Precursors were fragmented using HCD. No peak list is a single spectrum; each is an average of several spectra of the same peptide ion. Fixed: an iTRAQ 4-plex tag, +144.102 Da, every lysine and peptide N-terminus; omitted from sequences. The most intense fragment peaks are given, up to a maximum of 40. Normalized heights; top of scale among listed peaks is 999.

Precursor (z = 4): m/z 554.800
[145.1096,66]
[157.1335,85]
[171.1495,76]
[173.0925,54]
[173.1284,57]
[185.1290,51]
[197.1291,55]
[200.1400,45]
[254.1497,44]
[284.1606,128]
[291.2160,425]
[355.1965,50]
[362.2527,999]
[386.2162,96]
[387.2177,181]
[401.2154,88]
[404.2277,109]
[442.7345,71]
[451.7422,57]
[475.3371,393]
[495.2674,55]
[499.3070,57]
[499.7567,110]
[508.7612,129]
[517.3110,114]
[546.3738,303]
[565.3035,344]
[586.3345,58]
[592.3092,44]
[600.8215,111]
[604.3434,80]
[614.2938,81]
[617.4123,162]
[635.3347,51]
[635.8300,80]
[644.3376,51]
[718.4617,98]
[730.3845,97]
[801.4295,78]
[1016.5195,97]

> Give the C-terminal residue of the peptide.
K (lysine).

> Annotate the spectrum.
  362.2527 y2
  291.2160 y1
  475.3371 y3
  546.3738 y4
  617.4123 y5
  517.3110 b4
  404.2277 b3
  718.4617 y6
  1016.5195 b10-H3PO4
  730.3845 b7-H3PO4
  386.2162 b3-H2O
  157.1335 internal-LA-CO
  604.3434 b5
  801.4295 b8-H3PO4
  145.1096 tag ion
  586.3345 b5-H2O
  173.0925 internal-AT
  185.1290 internal-LA

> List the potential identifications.
SATISGS(+79.97)ATNLASLTAALAK [0.85] / SATIS(+79.97)GSATNLASLTAALAK [0.15]
The peaks do not settle the modification site.

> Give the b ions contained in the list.
b3, b4 and b5.